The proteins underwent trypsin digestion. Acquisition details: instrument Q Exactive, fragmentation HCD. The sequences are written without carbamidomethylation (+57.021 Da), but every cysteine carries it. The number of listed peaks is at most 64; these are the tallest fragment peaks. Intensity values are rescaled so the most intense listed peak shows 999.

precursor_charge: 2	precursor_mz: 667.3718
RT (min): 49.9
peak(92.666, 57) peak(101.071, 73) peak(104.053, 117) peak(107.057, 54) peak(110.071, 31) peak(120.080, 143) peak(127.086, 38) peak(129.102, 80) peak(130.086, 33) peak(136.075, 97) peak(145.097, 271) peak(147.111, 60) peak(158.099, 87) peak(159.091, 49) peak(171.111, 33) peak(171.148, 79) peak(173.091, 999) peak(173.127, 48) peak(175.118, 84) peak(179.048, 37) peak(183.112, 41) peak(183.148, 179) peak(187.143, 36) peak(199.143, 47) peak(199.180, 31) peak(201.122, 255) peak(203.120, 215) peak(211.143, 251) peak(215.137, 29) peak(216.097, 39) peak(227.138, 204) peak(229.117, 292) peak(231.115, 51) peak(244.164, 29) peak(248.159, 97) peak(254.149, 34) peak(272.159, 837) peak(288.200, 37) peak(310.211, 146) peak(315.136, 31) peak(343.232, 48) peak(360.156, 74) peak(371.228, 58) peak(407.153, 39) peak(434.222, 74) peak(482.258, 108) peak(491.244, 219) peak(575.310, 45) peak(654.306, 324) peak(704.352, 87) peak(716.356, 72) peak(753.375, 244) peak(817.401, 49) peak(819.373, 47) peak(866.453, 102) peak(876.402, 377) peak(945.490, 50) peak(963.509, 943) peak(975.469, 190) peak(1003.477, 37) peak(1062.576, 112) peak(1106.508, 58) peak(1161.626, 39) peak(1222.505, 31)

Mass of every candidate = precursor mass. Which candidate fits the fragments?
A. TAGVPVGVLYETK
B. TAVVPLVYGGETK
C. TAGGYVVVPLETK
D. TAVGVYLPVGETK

The answer is B, TAVVPLVYGGETK.

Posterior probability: 0.99
What each peak is: y1 (147.111) | y2 (248.159) | y4 (434.222) | y5 (491.244) | y6 (654.306) | y7 (753.375) | y8 (866.453) | y9 (963.509) | y9^2+ (482.258) | y10 (1062.576) | b2 (173.091) | b3 (272.159) | b4 (371.228) | y1-H2O (129.102) | y1-NH3 (130.086) | b3-H2O (254.149) | a2 (145.097) | a3 (244.164) | a4 (343.232) | internal AV (171.111) | internal VV-CO (171.148) | internal PL-CO (183.148) | internal VV (199.143) | internal PL (211.143) | internal VPL (310.211) | internal YGGE (407.153) | imm Y (136.075)